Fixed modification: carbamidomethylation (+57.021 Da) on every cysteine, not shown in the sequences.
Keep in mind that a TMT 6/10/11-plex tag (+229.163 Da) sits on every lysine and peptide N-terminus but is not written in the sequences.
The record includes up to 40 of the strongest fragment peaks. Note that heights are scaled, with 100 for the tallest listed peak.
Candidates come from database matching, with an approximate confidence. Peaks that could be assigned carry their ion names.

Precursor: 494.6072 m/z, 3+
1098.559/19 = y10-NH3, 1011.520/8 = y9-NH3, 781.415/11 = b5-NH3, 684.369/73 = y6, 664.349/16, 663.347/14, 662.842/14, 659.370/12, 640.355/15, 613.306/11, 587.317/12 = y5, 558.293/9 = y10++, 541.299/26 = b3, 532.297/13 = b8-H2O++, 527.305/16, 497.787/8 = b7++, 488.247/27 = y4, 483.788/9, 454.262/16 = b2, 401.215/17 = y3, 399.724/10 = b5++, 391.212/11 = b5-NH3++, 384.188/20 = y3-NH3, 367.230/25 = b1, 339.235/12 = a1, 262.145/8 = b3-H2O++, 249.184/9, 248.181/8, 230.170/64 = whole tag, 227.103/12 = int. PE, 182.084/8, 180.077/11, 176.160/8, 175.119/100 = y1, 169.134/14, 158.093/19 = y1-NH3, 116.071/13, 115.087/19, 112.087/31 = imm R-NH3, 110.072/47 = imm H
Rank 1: HSSTRPVSPER
ID confidence: 99%
Lower-ranked matches: none
Intensity explained: 75%; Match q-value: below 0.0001; Protein: ABI family member 3 binding protein (Abi3bp, A0A338P6S8); Position in protein: 1270-1280; Species: Mus musculus; Precursor neutral mass: 1480.800 Da; Residues whose order the peaks leave open: T4-R5, P9-E10

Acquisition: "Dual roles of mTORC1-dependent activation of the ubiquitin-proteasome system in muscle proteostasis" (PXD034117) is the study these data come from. Sample: Mus musculus. The sample: material: skeletal muscle. The peptides result from digestion with trypsin. The instrument in this experiment was Q Exactive HF.